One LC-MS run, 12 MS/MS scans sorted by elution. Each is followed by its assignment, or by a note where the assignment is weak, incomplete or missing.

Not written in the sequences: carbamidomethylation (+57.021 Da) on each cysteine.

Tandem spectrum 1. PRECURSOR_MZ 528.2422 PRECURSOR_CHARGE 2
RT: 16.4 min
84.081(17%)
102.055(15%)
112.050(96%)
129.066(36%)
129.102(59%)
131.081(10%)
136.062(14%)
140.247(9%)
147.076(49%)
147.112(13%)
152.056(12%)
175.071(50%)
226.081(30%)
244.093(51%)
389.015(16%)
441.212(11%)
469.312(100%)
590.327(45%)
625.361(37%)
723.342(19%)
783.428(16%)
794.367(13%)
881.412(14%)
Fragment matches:
- 147.11: y1+ +K
- 469.31: y4+ +PPK
- 723.34: y6+ +SS(ph)
- 881.41: y8+ +SA
- 441.21: y8++
- 175.07: b2+ +SS
- 129.10: y1-H2O+
- 625.36: y6-H3PO4+
- 783.43: y8-H3PO4+
- 244.09: b3-H2O+
- 147.08: a2+
- 84.08: imm. K-NH3
ID: SSSASS(ph)PPKK (prob. 0.95) or SSSAS(ph)SPPKK (prob. 0.05)
Monoisotopic mass: 1054.4696 Da
Mass error: +0.2 ppm
Bonds covered: 4 of 9

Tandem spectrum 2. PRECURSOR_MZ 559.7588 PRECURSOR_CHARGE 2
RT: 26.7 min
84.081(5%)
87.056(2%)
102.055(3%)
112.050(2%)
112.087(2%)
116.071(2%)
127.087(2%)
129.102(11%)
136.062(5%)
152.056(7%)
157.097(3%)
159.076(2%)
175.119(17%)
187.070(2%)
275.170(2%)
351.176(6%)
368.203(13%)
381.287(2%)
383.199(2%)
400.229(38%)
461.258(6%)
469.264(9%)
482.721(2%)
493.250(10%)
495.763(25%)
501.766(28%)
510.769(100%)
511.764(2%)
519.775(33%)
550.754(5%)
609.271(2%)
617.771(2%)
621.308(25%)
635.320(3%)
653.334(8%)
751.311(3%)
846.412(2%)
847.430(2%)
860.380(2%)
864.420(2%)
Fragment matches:
- 175.12: y1+ +R
- 400.23: y3+ +PQ
- 751.31: y6+ +PSS(ph)
- 482.72: y8++ +GR
- 368.20: b4+
- 383.20: y3-NH3+
- 653.33: y6-H3PO4+
- 351.18: b4-NH3+
- 621.31: b7-H3PO4+
- 846.41: b9-H3PO4+
- 127.09: a2+
- 510.77: parent-H3PO4++
- 550.75: parent-H2O++
- 112.09: imm. R-NH3
ID: GPGRPSS(ph)PQR (prob. 0.85)
Monoisotopic mass: 1117.5030 Da
Mass error: +0.1 ppm
Bonds covered: 4 of 9

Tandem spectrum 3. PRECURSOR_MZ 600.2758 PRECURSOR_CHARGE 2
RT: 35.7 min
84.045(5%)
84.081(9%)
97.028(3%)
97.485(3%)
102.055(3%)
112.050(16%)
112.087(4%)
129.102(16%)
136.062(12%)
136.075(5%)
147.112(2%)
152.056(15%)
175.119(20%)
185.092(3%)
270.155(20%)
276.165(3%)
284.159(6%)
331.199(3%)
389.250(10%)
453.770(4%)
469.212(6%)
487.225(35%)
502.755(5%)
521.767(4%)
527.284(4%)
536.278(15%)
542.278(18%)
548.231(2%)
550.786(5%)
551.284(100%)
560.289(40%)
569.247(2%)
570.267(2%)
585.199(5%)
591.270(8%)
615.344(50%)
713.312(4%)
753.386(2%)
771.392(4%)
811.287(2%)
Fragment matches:
- 175.12: y1+ +R
- 276.17: y2+ +T
- 389.25: y3+ +L
- 615.34: y5+ +PE
- 585.20: b5+
- 811.29: b7+ +PE
- 771.39: y7-H3PO4+
- 487.23: b5-H3PO4+
- 713.31: b7-H3PO4+
- 551.28: parent-H3PO4++
- 591.27: parent-H2O++
- 84.05: imm. E-H2O
- 102.06: imm. E
- 112.09: imm. R-NH3
ID: SSRSS(ph)PELTR (prob. 0.90)
Monoisotopic mass: 1198.5343 Da
Mass error: +2.3 ppm
Bonds covered: 4 of 9

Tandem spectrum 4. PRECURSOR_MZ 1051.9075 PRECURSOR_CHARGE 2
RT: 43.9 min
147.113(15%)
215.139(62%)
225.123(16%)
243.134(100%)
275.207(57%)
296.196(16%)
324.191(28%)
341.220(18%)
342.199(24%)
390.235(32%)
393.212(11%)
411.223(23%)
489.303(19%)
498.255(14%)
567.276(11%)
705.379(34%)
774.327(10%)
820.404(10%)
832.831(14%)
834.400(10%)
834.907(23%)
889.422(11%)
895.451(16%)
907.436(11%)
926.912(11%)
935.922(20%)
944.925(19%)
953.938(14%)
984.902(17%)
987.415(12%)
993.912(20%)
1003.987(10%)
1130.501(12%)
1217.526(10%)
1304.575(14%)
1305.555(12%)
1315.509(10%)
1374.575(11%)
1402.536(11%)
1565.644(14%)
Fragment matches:
- 147.11: y1+ +K
- 275.21: y2+ +K
- 390.24: y3+ +D
- 489.30: y4+ +V
- 705.38: y6+ +SE
- 820.40: y7+ +D
- 907.44: y8+ +S
- 243.13: b2+ +EL
- 342.20: b3+ +V
- 889.42: y8-H2O+
- 1315.51: y12-H3PO4+
- 1402.54: y13-H3PO4+
- 225.12: b2-H2O+
- 324.19: b3-H2O+
- 411.22: b4-H2O+
- 498.26: b5-H2O+
- 215.14: a2+
ID: ELVSSSSS(ph)GS(ph)DSDSEVDKK (prob. 0.35) or ELVSSSSS(ph)GSDS(ph)DSEVDKK (prob. 0.20) or ELVSSSSSGS(ph)DS(ph)DSEVDKK (prob. 0.10) or ELVSSSS(ph)SGS(ph)DSDSEVDKK (prob. 0.10)

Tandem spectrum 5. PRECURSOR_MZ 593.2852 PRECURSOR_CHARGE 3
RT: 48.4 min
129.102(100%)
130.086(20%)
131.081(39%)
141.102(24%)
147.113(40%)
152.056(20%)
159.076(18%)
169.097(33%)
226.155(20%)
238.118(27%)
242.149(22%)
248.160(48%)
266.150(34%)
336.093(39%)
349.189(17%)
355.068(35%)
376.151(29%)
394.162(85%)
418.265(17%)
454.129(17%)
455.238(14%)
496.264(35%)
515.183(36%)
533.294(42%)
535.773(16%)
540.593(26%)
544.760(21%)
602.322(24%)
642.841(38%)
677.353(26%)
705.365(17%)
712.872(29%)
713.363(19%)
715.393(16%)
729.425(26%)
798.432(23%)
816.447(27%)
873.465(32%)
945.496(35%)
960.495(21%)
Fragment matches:
- 147.11: y1+ +K
- 248.16: y2+ +T
- 873.47: y8+
- 960.50: y9+ +S
- 642.84: y12++ +PVQ
- 540.59: y15+++ +PAS(ph)
- 159.08: b2+ +SA
- 129.10: y1-H2O+
- 130.09: y1-NH3+
- 535.77: y10-H2O++
- 677.35: y13-H3PO4++
- 712.87: y14-H3PO4++
- 238.12: b3-H2O+
- 131.08: a2+
- 336.09: int PAS(ph)
ID: SAPAS(ph)PVQSPAKEAETK (prob. 0.98)
Monoisotopic mass: 1776.8295 Da
Mass error: +2.4 ppm
Bonds covered: 6 of 16

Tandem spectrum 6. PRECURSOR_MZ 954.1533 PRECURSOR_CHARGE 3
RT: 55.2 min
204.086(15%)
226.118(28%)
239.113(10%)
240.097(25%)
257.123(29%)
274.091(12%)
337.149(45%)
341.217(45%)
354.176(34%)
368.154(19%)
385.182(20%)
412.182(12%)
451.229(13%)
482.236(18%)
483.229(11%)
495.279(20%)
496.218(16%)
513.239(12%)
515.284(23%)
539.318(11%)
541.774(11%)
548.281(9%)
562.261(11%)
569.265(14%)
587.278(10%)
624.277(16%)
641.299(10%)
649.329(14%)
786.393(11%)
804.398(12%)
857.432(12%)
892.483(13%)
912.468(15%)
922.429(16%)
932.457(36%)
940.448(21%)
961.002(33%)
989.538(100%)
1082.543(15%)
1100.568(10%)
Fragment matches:
- 341.22: y3+ +PPK
- 539.32: y5+ +PT
- 892.48: y8+ +PQQ
- 989.54: y9+ +P
- 495.28: y9++
- 912.47: y16++
- 961.00: y17++ +P
- 587.28: b7+
- 940.45: b10+ +PQQ
- 1100.57: y10-NH3+
- 354.18: b5-H2O+
- 482.24: b6-H2O+
- 569.27: b7-H2O+
- 922.43: b10-H2O+
- 226.12: int PQ
- 257.12: int QQ
- 385.18: int QQQ
- 451.23: int PQQP
- 513.24: int QQQQ
- 548.28: int PQQPP
- 649.33: int PPQQPT
ID: GSGVAQSPQQPPPQQQQQPPQQPTPPK (prob. 0.90)
Monoisotopic mass: 2859.4264 Da
Mass error: +4.1 ppm
Bonds covered: 7 of 26

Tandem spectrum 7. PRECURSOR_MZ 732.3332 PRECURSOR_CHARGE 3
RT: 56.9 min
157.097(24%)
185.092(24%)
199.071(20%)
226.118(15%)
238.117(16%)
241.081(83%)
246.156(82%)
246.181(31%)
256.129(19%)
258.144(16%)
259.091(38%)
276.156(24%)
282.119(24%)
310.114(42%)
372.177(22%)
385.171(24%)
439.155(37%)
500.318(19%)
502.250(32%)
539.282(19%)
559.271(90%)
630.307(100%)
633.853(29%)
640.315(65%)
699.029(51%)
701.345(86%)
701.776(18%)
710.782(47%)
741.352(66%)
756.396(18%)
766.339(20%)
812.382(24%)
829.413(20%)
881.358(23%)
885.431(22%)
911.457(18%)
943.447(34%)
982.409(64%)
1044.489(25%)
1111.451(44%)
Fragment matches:
- 276.16: y2+ +EK
- 502.25: y4+ +PE
- 559.27: y5+ +G
- 630.31: y6+ +A
- 701.35: y7+ +A
- 829.41: y8+ +Q
- 943.45: y9+ +N
- 1044.49: y10+ +T
- 259.09: b2+ +(ac)-SE
- 372.18: b3+ +L
- 258.14: y2-H2O+
- 812.38: y8-NH3+
- 241.08: b2-H2O+
- 885.43: b8-H3PO4+
- 226.12: int AGP
ID: (ac)-SELNTKTS(ph)PATNQAAGPEEK (prob. 0.80) or (ac)-SELNTKT(ph)SPATNQAAGPEEK (prob. 0.15) or (ac)-SELNT(ph)KTSPATNQAAGPEEK (prob. 0.05)

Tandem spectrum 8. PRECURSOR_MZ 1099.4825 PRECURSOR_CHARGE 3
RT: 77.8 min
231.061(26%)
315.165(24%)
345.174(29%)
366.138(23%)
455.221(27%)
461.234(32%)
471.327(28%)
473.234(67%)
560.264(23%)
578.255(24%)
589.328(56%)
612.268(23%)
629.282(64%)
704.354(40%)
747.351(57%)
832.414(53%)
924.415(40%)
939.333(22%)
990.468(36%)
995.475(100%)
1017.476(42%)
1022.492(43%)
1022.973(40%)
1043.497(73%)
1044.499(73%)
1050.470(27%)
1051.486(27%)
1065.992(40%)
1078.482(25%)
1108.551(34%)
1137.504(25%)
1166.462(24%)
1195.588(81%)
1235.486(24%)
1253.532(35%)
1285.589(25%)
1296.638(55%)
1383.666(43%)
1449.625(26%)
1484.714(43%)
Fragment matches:
- 461.23: y4+
- 589.33: y5+ +K
- 704.35: y6+ +D
- 832.41: y7+ +Q
- 995.48: y8+ +Y
- 1108.55: y9+ +L
- 1195.59: y10+ +S
- 1296.64: y11+ +T
- 1383.67: y12+ +S
- 1484.71: y13+ +T
- 924.42: y16++ +SEM(ox)
- 1065.99: y19++ +SPV
- 1285.59: y23++
- 345.17: b3+ +SEK
- 473.23: b4+ +Q
- 560.26: b5+ +S
- 939.33: b8+ +S(ph)PD
- 1166.46: b10+ +QV
- 1449.63: b13+ +SPV
- 315.17: y3-H2O+
- 455.22: b4-H2O+
- 629.28: b6-H3PO4+
- 1235.49: b11-H2O+
ID: SEKQSS(ph)PDQVSPVSEM(ox)TSTSLYQDKQEGK (prob. 0.90)
Monoisotopic mass: 3295.4439 Da
Mass error: -5.5 ppm
Bonds covered: 17 of 28

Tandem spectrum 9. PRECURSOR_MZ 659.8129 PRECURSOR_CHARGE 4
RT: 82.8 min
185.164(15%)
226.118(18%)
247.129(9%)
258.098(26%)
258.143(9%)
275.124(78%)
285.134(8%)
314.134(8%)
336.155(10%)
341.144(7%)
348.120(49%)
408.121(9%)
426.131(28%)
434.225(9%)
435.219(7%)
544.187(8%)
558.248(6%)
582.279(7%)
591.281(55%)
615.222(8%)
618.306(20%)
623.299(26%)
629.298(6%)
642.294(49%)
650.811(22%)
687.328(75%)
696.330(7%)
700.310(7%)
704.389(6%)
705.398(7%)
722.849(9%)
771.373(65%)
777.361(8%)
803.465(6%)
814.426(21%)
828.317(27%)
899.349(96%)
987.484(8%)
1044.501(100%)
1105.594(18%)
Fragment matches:
- 434.23: y4+
- 777.36: y7+ +EVD
- 687.33: y13++
- 722.85: y14++ +A
- 771.37: y15++ +P
- 285.13: b2+ +FH
- 828.32: b7+
- 899.35: b8+ +A
- 1044.50: b20++
- 258.14: y2-H2O+
- 226.12: int PAG
- 314.13: int PDT
- 341.14: int PAGD
- 544.19: int PDTDD
- 615.22: int PDTDDA
ID: FHPDTDDAPVPAPAGDQKEVDASEK (prob. 0.90)
Monoisotopic mass: 2635.2038 Da
Mass error: +7.1 ppm
Bonds covered: 9 of 24

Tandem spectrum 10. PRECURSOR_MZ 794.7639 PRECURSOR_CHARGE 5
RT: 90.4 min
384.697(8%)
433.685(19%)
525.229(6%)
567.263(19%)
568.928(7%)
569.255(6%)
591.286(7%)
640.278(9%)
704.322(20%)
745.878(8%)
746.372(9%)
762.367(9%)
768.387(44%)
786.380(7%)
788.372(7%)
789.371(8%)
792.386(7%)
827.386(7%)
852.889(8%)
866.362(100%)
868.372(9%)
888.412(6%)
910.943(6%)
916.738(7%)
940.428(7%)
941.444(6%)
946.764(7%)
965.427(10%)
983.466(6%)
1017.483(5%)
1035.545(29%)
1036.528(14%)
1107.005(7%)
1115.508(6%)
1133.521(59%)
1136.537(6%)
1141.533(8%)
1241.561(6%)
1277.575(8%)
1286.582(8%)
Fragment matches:
- 866.36: y8+
- 433.69: y8++
- 965.43: y9+ +V
- 1133.52: y11+ +PA
- 567.26: y11++
- 591.29: b5+
- 983.47: b9+
- 704.32: b13++
- 788.37: b15++ +PA
- 852.89: b16++ +E
- 568.93: b16+++
- 888.41: b17++ +A
- 768.39: y8-H3PO4+
- 384.70: y8-H3PO4++
- 1035.55: y11-H3PO4+
- 1115.51: y11-H2O+
- 762.37: y17-H3PO4++
ID: HEPVQPSAHHSAEPAEAGKAETSEGSGSAPAVPEASAS(ph)PK (prob. 0.75) or HEPVQPSAHHSAEPAEAGKAETSEGSGSAPAVPEAS(ph)ASPK (prob. 0.15)

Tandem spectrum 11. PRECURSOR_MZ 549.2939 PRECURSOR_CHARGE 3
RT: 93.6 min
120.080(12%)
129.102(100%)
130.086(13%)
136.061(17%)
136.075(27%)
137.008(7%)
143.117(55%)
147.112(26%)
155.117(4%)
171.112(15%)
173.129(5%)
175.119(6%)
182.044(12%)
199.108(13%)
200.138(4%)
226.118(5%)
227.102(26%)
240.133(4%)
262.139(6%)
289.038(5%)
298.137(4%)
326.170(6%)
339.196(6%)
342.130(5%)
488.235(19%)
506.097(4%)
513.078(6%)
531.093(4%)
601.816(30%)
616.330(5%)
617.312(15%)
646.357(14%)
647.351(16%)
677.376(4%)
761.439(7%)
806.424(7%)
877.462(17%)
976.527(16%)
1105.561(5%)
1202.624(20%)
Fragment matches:
- 147.11: y1+ +K
- 677.38: y6+
- 339.20: y6++
- 806.42: y7+ +E
- 877.46: y8+ +A
- 976.53: y9+ +V
- 1105.56: y10+ +E
- 1202.62: y11+ +P
- 601.82: y11++
- 171.11: b2+ +GL
- 129.10: y1-H2O+
- 130.09: y1-NH3+
- 240.13: b3-H2O+
- 143.12: a2+
- 326.17: int VPE
ID: GLSSVPEVAEVESSKK (prob. 0.99)
Monoisotopic mass: 1644.8570 Da
Mass error: +1.7 ppm
Bonds covered: 8 of 15

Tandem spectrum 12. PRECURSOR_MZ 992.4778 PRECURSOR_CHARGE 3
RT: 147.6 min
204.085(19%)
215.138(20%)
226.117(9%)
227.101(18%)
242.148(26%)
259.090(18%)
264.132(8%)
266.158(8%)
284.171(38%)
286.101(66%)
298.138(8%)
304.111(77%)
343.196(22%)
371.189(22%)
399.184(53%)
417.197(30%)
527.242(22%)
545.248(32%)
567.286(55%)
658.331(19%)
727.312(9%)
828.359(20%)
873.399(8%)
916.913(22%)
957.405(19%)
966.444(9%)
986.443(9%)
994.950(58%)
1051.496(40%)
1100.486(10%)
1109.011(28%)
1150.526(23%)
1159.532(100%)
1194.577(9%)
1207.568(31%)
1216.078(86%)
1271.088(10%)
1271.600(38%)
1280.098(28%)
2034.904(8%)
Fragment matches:
- 284.17: y2+ +HK
- 567.29: y5+ +PGE
- 727.31: y6+ +C
- 828.36: y7+ +T
- 957.41: y8+ +E
- 873.40: y15++
- 916.91: y16++ +S
- 966.44: y17++ +V
- 994.95: y18++ +G
- 1051.50: y19++ +L
- 1109.01: y20++ +D
- 1159.53: y21++ +T
- 1216.08: y22++ +I
- 1280.10: y23++ +Q
- 304.11: b3+ +SDT
- 417.20: b4+ +L
- 545.25: b5+ +Q
- 658.33: b6+ +I
- 266.16: y2-H2O+
- 986.44: y18-NH3++
- 1100.49: y20-NH3++
- 1150.53: y21-H2O++
- 1207.57: y22-NH3++
- 1271.09: y23-H2O++
- 1271.60: y23-NH3++
- 286.10: b3-H2O+
- 399.18: b4-H2O+
- 527.24: b5-H2O+
- 215.14: int TL
- 242.15: int LQ
- 259.09: int EE
- 343.20: int TLQ
ID: SDTLQITDLGVSGAREEFVETCPGEHK (prob. 0.99)
Monoisotopic mass: 2974.3978 Da
Mass error: +4.6 ppm
Bonds covered: 15 of 26

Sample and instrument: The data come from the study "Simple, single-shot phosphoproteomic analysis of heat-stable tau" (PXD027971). The study's record names Macaca mulatta and Rattus norvegicus. The study develops an antibody-free, single-shot LC-MS/MS method to profile phosphorylation across the whole heat-stable tau protein, first in young versus aged rat frontal cortex and then in rhesus macaque prefrontal cortex. Macaques of different ages, young (<18 years) and aged (>18 years), including an aged animal with known low tau phosphorylation, were analysed. Each sample was run as total lysate and after TiO2 phosphopeptide enrichment, using either DTT or TCEP reduction. Conditions of this sample: material: dorsolateral prefrontal cortex; time: 19.5 years of age; age group: aged, low tau phosphorylation; extract: heat-stable fraction, TiO2 phosphopeptide enrichment. Proteolysis: trypsin. Instrument | Q Exactive.